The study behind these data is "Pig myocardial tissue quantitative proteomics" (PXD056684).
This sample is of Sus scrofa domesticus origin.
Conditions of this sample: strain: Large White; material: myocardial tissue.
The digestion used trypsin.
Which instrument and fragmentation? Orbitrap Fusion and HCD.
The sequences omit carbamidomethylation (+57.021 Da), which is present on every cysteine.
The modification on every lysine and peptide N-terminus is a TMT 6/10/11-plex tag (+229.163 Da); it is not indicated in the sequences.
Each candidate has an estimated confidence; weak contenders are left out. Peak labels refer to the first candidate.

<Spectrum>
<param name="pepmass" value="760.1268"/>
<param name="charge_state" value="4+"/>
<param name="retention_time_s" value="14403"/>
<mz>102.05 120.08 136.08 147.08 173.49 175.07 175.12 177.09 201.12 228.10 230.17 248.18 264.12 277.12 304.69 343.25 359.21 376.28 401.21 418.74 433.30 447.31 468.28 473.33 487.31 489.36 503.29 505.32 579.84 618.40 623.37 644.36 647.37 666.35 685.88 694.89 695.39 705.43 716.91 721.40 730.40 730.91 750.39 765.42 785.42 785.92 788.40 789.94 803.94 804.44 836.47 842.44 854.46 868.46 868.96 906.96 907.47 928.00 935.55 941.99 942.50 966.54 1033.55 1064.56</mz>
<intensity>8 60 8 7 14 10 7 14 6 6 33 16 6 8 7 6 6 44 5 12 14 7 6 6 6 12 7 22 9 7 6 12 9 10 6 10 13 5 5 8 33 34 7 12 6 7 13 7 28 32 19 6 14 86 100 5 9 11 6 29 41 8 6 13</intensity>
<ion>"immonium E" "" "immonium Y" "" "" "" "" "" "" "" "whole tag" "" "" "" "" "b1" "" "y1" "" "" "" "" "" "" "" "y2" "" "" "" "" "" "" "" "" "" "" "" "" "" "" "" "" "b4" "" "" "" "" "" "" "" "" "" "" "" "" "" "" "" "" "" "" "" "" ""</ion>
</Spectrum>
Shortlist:
1) LDEYLNSPLPDEIDENSMEDIK | low, 60%